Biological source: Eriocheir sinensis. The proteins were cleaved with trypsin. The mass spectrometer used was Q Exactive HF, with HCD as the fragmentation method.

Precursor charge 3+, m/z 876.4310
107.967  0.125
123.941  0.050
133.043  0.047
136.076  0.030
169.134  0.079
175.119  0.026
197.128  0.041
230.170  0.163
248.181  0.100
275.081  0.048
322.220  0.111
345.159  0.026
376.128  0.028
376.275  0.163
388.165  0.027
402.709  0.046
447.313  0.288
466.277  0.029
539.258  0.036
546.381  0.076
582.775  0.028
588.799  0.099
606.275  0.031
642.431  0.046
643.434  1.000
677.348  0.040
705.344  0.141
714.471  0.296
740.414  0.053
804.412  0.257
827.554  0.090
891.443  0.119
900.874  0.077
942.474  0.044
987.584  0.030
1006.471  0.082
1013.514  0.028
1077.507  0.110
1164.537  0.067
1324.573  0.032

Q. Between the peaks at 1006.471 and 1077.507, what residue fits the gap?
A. Difference 71.036, in line with alanine (A) (residue mass 71.037).

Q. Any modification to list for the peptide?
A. Yes, report a TMT 6/10/11-plex tag on the N-terminus, oxidation on M2, deamidation on N7, carbamidomethylation on C10, carbamidomethylation on C14 and a TMT 6/10/11-plex tag on K20.

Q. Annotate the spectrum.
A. 376.275 (y1 +K(+229.16)); 447.313 (y2 +A); 546.381 (y3 +V); 643.434 (y4 +P); 322.220 (y4(2+)); 714.471 (y5 +A); 827.554 (y6 +L); 987.584 (y7 +C(+57.02)); 606.275 (b3 +(+229.16)-DM(+15.99)N); 705.344 (b4 +V); 804.412 (b5 +V); 891.443 (b6 +S); 1006.471 (b7 +N(+0.98)); 1077.507 (b8 +A); 1164.537 (b9 +S); 1324.573 (b10 +C(+57.02)); 740.414 (b5-CH4SO); 942.474 (b7-CH4SO); 1013.514 (b8-CH4SO); 677.348 (a4); 169.134 (PV-CO internal); 197.128 (PV internal); 275.081 (NC(+57.02) internal); 345.159 (C(+57.02)LA internal); 376.128 (TNC(+57.02) internal); 388.165 (NC(+57.02)L internal); 133.043 (immonium C(cam)); 230.170 (whole tag)

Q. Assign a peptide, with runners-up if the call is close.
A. (+229.16)-DM(+15.99)NVVSN(+0.98)ASC(+57.02)TTNC(+57.02)LAPVAK(+229.16), probability 99%

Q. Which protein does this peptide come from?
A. Glyceraldehyde-3-phosphate dehydrogenase (D7RF64), residues 140 to 159.

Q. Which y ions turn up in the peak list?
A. y1, y2, y3, y4, y5, y6 and y7.

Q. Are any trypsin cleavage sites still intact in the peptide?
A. No.